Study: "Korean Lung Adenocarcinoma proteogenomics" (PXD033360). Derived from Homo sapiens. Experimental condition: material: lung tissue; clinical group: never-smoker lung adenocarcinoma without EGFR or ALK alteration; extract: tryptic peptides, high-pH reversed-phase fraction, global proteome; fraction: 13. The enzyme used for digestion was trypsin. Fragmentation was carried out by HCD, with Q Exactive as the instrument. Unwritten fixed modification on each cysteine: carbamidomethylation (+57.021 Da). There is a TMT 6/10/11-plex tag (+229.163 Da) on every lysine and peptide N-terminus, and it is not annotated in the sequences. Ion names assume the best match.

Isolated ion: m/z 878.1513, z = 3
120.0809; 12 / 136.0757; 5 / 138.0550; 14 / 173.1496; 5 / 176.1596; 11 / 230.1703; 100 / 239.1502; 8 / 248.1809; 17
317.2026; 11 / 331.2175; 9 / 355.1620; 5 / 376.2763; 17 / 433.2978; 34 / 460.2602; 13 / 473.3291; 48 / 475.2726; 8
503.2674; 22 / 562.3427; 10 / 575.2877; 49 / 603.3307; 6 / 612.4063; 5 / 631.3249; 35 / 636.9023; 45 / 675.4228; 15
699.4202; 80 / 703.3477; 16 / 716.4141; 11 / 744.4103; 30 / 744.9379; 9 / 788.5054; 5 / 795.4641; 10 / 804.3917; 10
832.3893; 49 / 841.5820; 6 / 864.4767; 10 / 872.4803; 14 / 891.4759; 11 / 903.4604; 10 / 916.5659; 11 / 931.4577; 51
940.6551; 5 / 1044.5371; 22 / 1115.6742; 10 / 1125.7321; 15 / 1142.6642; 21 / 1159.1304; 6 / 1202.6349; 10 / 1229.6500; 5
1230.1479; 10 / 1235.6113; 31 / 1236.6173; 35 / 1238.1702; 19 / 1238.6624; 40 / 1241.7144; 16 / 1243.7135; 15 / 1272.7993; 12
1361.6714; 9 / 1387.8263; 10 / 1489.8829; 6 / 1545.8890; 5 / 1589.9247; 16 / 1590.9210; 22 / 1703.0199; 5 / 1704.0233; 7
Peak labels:
  376.2763 y1
  433.2978 y2
  562.3427 y3
  675.4228 y4
  788.5054 y5
  916.5659 y6
  1142.6642 y8
  699.4202 y10^2+
  317.2026 b1
  503.2674 b3
  631.3249 b4
  744.4103 b5
  891.4759 b6
  1235.6113 b9
  475.2726 a3
  603.3307 a4
  716.4141 a5
  872.4803 precursor-17^3+
  355.1620 internal-PEQ
  120.0809 imm F
  230.1703 intact tag
  1236.6173 b9 isotope
Top candidate: SGEQIFTQDVRPEQLLEGK 99%
Elemental formula: C110[13C]8H192N28[15N]2O37
Cleavages seen: 13 of 18
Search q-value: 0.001
Protein: Caskin-2 (CASKIN2, Q8WXE0)
Location: 471-489
Observed mass: 2631.432 Da
Stretches of unproven order: G2-E3, T7-D9, V10-R11, P12-E13